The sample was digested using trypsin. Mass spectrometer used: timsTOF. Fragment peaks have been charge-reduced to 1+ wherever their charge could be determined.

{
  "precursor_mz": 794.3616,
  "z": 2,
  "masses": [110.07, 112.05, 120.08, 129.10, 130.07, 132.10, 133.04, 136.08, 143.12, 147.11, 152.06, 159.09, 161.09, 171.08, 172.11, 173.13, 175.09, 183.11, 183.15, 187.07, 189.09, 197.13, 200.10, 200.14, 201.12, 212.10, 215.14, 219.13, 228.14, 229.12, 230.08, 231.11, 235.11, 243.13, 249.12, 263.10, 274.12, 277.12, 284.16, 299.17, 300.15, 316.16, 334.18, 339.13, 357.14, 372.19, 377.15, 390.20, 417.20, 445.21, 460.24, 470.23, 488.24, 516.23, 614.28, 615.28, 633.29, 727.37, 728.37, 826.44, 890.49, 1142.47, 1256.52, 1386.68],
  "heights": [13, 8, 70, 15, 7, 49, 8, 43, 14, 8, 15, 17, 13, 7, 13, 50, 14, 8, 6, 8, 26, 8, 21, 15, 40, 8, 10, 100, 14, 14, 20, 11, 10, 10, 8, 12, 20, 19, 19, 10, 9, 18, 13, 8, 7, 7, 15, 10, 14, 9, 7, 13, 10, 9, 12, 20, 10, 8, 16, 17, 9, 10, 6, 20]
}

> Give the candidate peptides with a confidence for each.
TSIDAYDNFDNISL
Chance of being right: 99%
Alternatives: none

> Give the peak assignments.
120.08 -> immonium F, 132.10 -> y1, 136.08 -> immonium Y, 161.09 -> a2, 171.08 -> b2-H2O, 187.07 -> int. DA, 189.09 -> b2, 200.14 -> int. NI-CO, 201.12 -> y2-H2O, 219.13 -> y2, 228.14 -> int. NI, 229.12 -> int. ID, 230.08 -> int. DN, 235.11 -> int. AY, 263.10 -> int. FD, 284.16 -> b3-H2O, 377.15 -> int. DNF, 417.20 -> b4, 460.24 -> a5, 470.23 -> b5-H2O, 488.24 -> b5, 633.29 -> b6-H2O, 1142.47 -> b10, 1256.52 -> b11

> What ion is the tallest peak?
m/z 219.13 represents y2, namely the last 2 residues (SL), charge 1+.